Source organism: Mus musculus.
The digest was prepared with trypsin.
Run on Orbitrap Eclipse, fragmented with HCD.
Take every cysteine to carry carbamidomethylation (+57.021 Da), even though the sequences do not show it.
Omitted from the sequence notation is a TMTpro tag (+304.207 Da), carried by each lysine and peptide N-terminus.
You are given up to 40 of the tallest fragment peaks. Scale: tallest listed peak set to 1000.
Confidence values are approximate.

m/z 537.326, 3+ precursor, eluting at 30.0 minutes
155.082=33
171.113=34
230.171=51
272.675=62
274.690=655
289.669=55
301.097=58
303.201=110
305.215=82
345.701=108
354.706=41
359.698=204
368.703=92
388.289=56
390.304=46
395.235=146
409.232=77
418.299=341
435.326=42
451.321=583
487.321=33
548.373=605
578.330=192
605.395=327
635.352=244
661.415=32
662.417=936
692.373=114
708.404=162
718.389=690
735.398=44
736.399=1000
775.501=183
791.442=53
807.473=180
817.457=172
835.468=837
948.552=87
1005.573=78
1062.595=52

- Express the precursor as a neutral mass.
  Computed: 1608.956 Da. Method: (m/z − 1.00728) × 3.

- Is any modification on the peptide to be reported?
  Nope.

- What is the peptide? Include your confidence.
  LCGTVLGGPK
Estimated confidence: 99%

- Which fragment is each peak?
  [(155.082, "int(GP)"), (171.113, "int(LG)"), (274.690, "y2++"), (303.201, "y3++"), (305.215, "cleaved tag"), (390.304, "a1"), (418.299, "b1"), (451.321, "y1"), (548.373, "y2"), (578.330, "b2"), (605.395, "y3"), (635.352, "b3"), (662.417, "y4"), (708.404, "a4"), (718.389, "b4-H2O"), (736.399, "b4"), (775.501, "y5"), (807.473, "a5"), (817.457, "b5-H2O"), (835.468, "b5"), (948.552, "b6"), (1005.573, "b7"), (1062.595, "b8")]

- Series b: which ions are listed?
  b1, b2, b3, b4, b5, b6, b7 and b8.

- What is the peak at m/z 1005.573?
  m/z 1005.573 is b7: the first 7 residues (LCGTVLG), charge 1+.